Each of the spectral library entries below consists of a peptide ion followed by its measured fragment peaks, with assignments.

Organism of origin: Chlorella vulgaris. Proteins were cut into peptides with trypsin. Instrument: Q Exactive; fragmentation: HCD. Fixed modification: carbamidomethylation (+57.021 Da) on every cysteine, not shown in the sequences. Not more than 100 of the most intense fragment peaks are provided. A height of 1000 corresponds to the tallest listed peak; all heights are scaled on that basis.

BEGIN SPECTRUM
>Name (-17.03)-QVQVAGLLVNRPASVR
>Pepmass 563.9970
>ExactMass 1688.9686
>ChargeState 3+
MZ	relative abundance	Annotation
626.877	1000	y12^2+
339.166	829	b3
158.092	621	y1-17
591.359	603	y11^2+
101.071	368	immonium Q
186.087	357
183.113	323	a2
676.912	311	y13^2+ 13C
676.412	310	y13^2+
175.119	278	y1
251.068	247
133.086	226
120.081	224
136.076	201
827.429	176
211.107	154	b2
129.102	148
438.232	146	b4
441.248	143	y8-17^2+
184.073	138
588.307	131
506.308	125	y9^2+
940.515	122
529.310	120	y5
159.092	114
147.113	114
242.149	111	int(AGL)
651.347	105
143.117	101	int(VA-28)
228.134	101	int(VQ)
782.421	97	y7-17
712.406	88
129.066	87	int(AG)
881.494	84	y8-17
457.180	83
177.113	82
294.180	79
130.086	77
115.087	76
311.170	76	a3
369.177	74
741.464	74
410.240	73	a4
171.112	71	int(VA)
102.055	70
449.762	70	y8^2+
450.181	70
157.133	69
201.123	65
229.117	61
510.522	60
183.148	59
130.065	58
554.337	57	y10-17^2+
538.257	55
439.719	55
511.195	55
455.176	53
351.204	53
185.163	53
110.071	52
464.275	50
215.139	49
487.959	49
213.086	48
173.128	47
246.156	47
254.150	47
454.846	47
364.114	46
732.425	46
249.087	45
274.103	45
284.196	45	int(GLL)
169.097	44	int(PA)
211.143	44
717.409	44
731.919	43
484.193	43
454.517	43
299.171	43	int(QVA)
200.139	42	int(VQ-28)
155.081	41
113.071	40
185.128	40
387.185	39
645.365	39
460.288	38
204.134	38
430.714	37
256.092	37
199.180	36
509.271	35	b5
141.102	35	int(PA-28)
169.133	34
884.450	33
155.118	32
182.129	32
187.144	32
112.051	31
END SPECTRUM
Certainty: 99%

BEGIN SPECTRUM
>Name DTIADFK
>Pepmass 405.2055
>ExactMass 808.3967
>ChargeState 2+
MZ	relative abundance	Annotation
294.181	1000	y2
144.065	784
189.087	681	a2
480.245	612	y4
129.102	477	y1-18
147.113	452	y1
593.329	430	y5
120.081	384	immonium F
300.155	252	int(IAD)
217.081	237	b2
126.055	197
130.086	196	y1-17
409.207	187	y3
187.144	182	int(TI-28)
199.071	141	b2-18
171.076	110
276.170	108	y2-18
284.160	105
170.092	100
197.128	93	int(TI-18)
129.066	89
312.154	88	b3-18
419.229	70
235.107	68
185.128	68	int(IA)
136.076	56
175.119	49
462.236	47	y4-18
100.076	45
157.133	43	int(IA-28)
198.088	43
153.065	42
215.138	41	int(TI)
111.055	36
187.071	34	int(AD)
169.134	32
552.330	31
159.113	29
251.068	26
694.383	25	y6
193.098	25
391.196	24	y3-18
102.056	24
452.212	22
267.132	21
143.118	21
294.155	20
225.122	20
101.071	20
101.108	14	immonium K
130.050	13
446.270	13
226.119	12
334.140	12	int(ADF)
175.072	12
447.223	12	int(IADF)
127.087	12
277.152	12	y2-17
159.076	12	int(AD-28)
804.381	11
154.049	11
181.097	10
110.072	10
END SPECTRUM
Certainty: 99%

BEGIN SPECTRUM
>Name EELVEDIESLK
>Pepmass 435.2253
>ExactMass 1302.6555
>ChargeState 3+
MZ	relative abundance	Annotation
476.271	1000	y4
259.092	970	b2
147.113	908	y1
102.055	861	a1
372.176	691	b3
347.228	668	y3
354.165	574	b3-18
458.260	559	y4-18
129.102	472	y1-18
130.086	463	y1-17
184.073	446
201.123	446	int(SL)
260.196	292	y2
185.164	276	int(LV-28)
241.081	261	b2-18
704.381	261	y6
589.354	243	y5
173.128	231	int(SL-28)
231.097	214	a2
229.118	214	int(VE)
425.239	202
199.071	197	int(ES-18)
453.234	189	b4-18
471.244	188	b4
312.155	185	int(IES-18)
213.159	179	int(LV)
251.068	166
326.169	160
130.050	139
217.081	135	int(ES)
227.066	122	int(ED-18)
344.145	122	int(VED)
210.951	118
243.133	112	int(EL)
245.076	105	int(ED)
457.229	104	int(LVED)
195.076	103
213.087	101
120.081	101
213.123	97
294.144	96
570.747	86
358.161	84	int(EDI)
215.139	82	int(EL-28)
443.248	81	a4
440.249	79
330.165	75	int(IES)
815.412	71	y7-18
833.421	68	y7
342.202	66	int(ELV)
427.181	65
181.060	62
445.193	60	int(DIES)
715.318	60	b6
689.323	60
175.119	55
266.149	54
242.186	51	y2-18
183.112	48	int(SL-18)
491.203	47
340.150	45	int(EDI-18)
129.066	44
189.087	44	int(ES-28)
136.076	44
600.286	42	b5
167.081	41
326.134	39	int(VED-18)
171.076	36
177.031	35
155.118	35
594.267	34
561.743	34
329.215	34	y3-18
208.953	33
487.201	33	int(EDIE)
459.313	26
212.948	22
284.161	22
407.227	21
324.191	21	int(ELV-18)
126.055	21
295.181	21	y5^2+
582.271	21	b5-18
184.057	21
252.097	20
687.318	19	a6
797.401	19
199.180	19
388.136	18
370.198	17
101.071	17
143.118	17
155.082	17
411.223	16
156.102	15
166.086	15
130.065	15
372.225	15
141.102	14
445.712	14
END SPECTRUM
Certainty: 99%

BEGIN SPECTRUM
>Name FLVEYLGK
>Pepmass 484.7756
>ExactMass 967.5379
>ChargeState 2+
MZ	relative abundance	Annotation
120.081	1000	immonium F
233.164	396	a2
708.391	211	y6
204.134	157	y2
229.118	134	int(VE)
317.217	128	y3
392.181	128	int(VEY)
432.173	125
251.067	123
261.159	112	b2
129.102	104	y1-18
136.076	103	immonium Y
480.281	103	y4
184.073	95
609.324	89	y5
175.119	80
173.128	72
147.113	65	y1
409.219	65
522.301	62
201.123	61	int(VE-28)
522.727	61
651.345	56
270.123	53
102.055	50	immonium E
130.065	47
510.228	42
821.471	40	y7
130.086	38	y1-17
103.054	38
298.118	35
186.123	35	y2-18
429.509	33
101.071	33
429.842	33
185.165	33	int(LV-28)
293.112	31	int(EY)
429.172	31
249.159	31	int(YL-28)
265.119	28	int(EY-28)
132.081	28
213.158	27	int(LV)
591.317	27	y5-18
342.202	25	int(LVE)
157.060	24
539.223	24
505.267	21	int(LVEY)
158.092	20
136.062	20
518.727	19
187.086	19
159.091	18
110.071	18
322.187	18
633.333	18
112.051	18
621.360	17
288.135	16
207.112	16
143.118	16
477.269	16
171.076	16
199.181	15
280.107	15
277.154	15	int(YL)
177.031	15
185.129	15
233.057	15
518.227	15
305.160	14
362.170	14
520.207	14
197.128	14
575.315	13
564.750	13
603.753	13
215.139	13
161.037	13
183.112	12
141.102	12
260.197	12
406.198	12	int(EYL)
768.424	12
155.081	12
157.134	12
688.395	12
388.188	11	int(EYL-18)
169.097	11
347.162	11
159.020	11
361.244	11
115.087	11
169.134	10
116.071	10
127.039	10
END SPECTRUM
Certainty: 99%